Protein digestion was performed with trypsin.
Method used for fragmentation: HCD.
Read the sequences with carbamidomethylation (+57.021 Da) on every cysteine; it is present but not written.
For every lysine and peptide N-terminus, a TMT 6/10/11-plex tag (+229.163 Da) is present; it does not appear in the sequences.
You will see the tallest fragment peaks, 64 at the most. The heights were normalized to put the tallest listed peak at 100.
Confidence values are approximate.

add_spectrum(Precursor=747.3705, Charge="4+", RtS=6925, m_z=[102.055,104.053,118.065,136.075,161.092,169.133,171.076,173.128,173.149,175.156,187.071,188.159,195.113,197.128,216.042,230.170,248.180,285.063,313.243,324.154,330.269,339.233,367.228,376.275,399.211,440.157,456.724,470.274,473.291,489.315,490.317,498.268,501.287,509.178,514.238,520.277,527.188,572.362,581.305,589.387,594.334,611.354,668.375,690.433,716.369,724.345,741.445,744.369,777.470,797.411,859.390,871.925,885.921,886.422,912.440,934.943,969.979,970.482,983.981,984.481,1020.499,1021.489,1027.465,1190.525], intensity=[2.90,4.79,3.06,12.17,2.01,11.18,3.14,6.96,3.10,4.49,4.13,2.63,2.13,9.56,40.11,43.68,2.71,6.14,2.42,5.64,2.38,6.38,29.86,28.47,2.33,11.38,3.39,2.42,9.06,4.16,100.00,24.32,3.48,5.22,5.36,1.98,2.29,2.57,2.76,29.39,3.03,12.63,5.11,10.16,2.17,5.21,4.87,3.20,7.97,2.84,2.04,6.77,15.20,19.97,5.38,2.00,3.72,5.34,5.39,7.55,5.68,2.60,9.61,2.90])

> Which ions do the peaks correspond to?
[(376.275, "y1"), (490.317, "y2"), (589.387, "y3"), (690.433, "y4"), (777.470, "y5"), (1020.499, "y6"), (367.228, "b1"), (498.268, "b2"), (611.354, "b3"), (668.375, "b4"), (797.411, "b5"), (399.211, "b5^2+"), (912.440, "b6"), (456.724, "b6^2+"), (1027.465, "b7"), (514.238, "b7^2+"), (1190.525, "b8"), (724.345, "b10^2+"), (885.921, "b13^2+"), (983.981, "b15^2+"), (473.291, "y2-17"), (572.362, "y3-17"), (339.233, "a1"), (470.274, "a2"), (169.133, "internal-PV-28"), (187.071, "internal-GE"), (195.113, "internal-PP"), (197.128, "internal-PV"), (324.154, "internal-PPE"), (440.157, "internal-PVY[+79.9663]"), (520.277, "internal-PPEPV"), (527.188, "internal-PVY[+79.9663]S"), (102.055, "imm. E"), (104.053, "imm. M"), (136.075, "imm. Y"), (216.042, "imm. Y(ph)"), (230.170, "cleaved tag"), (886.422, "b13^2+ 13C"), (984.481, "b15^2+ 13C")]

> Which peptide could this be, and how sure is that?
1. HMLGEDDYTRPPEPVY[+79.9663]STVNK | secure

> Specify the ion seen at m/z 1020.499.
Identity of m/z 1020.499: y6 - the last 6 residues (YSTVNK), charge 1+.

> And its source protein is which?
Disks large homolog 2 (Dlg2, Q91XM9), residues 333 to 353.

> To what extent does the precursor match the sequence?
The error is +6.0 ppm relative to the theoretical m/z of 747.3660.